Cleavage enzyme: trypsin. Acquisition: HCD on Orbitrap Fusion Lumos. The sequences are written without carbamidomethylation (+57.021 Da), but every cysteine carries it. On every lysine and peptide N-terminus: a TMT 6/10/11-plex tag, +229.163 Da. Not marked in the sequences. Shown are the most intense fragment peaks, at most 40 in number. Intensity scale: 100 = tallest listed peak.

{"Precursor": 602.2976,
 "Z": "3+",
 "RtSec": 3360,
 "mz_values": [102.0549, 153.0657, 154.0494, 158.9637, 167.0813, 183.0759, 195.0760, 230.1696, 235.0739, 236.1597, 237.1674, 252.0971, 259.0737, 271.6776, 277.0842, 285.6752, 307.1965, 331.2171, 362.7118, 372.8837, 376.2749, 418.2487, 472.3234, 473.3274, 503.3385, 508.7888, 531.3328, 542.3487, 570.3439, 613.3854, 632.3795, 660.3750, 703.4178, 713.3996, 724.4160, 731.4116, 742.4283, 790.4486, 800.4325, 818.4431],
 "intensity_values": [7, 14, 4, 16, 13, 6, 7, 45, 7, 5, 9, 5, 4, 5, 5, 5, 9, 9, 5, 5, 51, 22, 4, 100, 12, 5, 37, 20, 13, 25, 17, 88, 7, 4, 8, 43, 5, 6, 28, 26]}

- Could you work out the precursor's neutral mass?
  The value is 1803.871 Da, the product of (m/z − 1.00728) and 3.

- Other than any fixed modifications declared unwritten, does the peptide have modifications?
  Yes, record oxidation on M7 and phosphorylation on S10.

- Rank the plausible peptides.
  TSLEASM(ox)EAS(ph)PK - 99%

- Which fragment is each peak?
  Imm-E 102.0549; intact tag 230.1696; internal-SM(ox) 235.0739; y_2++ 237.1674; internal-M(ox)E-H2O 259.0737; y_3-H3PO4++ 271.6776; internal-M(ox)E 277.0842; y_4-H3PO4++ 307.1965; b_1+ 331.2171; y_1+ 376.2749; b_2+ 418.2487; y_2+ 473.3274; a_3+ 503.3385; b_3+ 531.3328; y_3-H3PO4+ 542.3487; y_4-H3PO4+ 613.3854; a_4+ 632.3795; b_4+ 660.3750; a_5+ 703.4178; b_5-H2O+ 713.3996; b_5+ 731.4116; y_5-H3PO4+ 742.4283; a_6+ 790.4486; b_6-H2O+ 800.4325; b_6+ 818.4431

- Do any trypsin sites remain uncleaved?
  None.

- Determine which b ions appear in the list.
  b1, b2, b3, b4, b5 and b6.

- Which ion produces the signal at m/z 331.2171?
  The ion at m/z 331.2171 is b_1+, corresponding to the first residue (T), charge 1+.